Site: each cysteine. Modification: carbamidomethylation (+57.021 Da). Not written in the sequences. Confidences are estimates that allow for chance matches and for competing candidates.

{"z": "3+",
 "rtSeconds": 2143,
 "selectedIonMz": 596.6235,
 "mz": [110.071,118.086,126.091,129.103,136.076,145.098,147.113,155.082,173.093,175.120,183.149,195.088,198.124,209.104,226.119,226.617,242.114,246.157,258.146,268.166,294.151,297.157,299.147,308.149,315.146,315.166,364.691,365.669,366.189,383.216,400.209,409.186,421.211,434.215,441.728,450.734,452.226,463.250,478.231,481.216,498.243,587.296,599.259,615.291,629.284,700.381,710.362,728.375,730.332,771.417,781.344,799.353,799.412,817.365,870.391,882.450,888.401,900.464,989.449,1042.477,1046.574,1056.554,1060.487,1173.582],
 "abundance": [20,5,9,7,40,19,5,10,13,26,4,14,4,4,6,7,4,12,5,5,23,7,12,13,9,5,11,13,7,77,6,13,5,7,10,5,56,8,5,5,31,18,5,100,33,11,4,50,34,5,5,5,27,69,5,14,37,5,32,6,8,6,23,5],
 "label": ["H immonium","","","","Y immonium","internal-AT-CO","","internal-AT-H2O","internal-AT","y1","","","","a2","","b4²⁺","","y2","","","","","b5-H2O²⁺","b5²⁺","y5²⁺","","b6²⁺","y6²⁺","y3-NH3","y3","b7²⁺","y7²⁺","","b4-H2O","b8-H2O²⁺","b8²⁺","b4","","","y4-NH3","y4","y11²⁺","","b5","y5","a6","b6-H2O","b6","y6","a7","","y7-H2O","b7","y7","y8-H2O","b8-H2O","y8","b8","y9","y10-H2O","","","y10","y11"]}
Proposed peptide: [Acetyl]-HGSKYLATASTMDHAR, confident
Modifications: acetylation on the N-terminus | Chemical formula: C75H118N24O25S | Calculated mass: 1786.8421 Da | Matched intensity: 86% | Protein's organism: Homo sapiens

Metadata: The sample is from Homo sapiens. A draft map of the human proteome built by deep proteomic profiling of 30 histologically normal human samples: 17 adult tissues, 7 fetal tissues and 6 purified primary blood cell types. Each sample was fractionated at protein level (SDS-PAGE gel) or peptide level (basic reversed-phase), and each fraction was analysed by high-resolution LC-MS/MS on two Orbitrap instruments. The proteins were cleaved with trypsin. Frag. method: HCD.